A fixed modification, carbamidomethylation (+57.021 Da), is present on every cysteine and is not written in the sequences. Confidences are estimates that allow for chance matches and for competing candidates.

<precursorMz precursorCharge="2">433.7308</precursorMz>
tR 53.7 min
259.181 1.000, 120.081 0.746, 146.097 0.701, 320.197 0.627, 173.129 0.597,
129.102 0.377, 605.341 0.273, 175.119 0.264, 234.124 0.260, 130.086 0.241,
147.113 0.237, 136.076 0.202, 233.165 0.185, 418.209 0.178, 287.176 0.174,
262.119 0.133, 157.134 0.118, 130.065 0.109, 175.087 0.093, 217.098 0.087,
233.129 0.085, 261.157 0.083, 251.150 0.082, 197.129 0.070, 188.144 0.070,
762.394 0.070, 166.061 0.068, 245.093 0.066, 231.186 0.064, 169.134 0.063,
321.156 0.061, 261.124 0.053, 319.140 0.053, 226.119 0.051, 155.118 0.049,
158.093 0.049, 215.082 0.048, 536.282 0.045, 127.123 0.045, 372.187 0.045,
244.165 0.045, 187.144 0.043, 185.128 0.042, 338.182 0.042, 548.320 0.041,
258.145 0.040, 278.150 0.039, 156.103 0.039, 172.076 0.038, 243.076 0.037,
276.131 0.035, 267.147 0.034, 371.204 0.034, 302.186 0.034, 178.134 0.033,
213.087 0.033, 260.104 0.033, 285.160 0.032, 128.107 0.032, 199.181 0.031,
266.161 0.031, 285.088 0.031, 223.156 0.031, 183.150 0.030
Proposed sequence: NFGIPYR
Est. probability: 0.95
Mods: none
Theoretical neutral mass: 865.4446 Da
Mass error: +2.8 ppm
Bonds covered: 4 of 6
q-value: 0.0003
Protein match: DNA 3'-5' helicase (TDE_0085, Q73RK3)
Species: Treponema denticola
Neutral mass: 865.447 Da
Order not fixed by the main ion series: N1-F2, I4-P5
Assigned peaks:
120.081: immonium F
136.076: immonium Y
158.093: y1-17
175.119: y1
234.124: a2
245.093: b2-17
262.119: b2
319.140: b3
321.156: y2-17
338.182: y2
418.209: y3-17
548.320: y4
605.341: y5

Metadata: Species: Treponema denticola ATCC 35405. Conditions of this sample: strain: ATCC 35405. The sample was digested using trypsin. These are HCD spectra acquired on Q Exactive.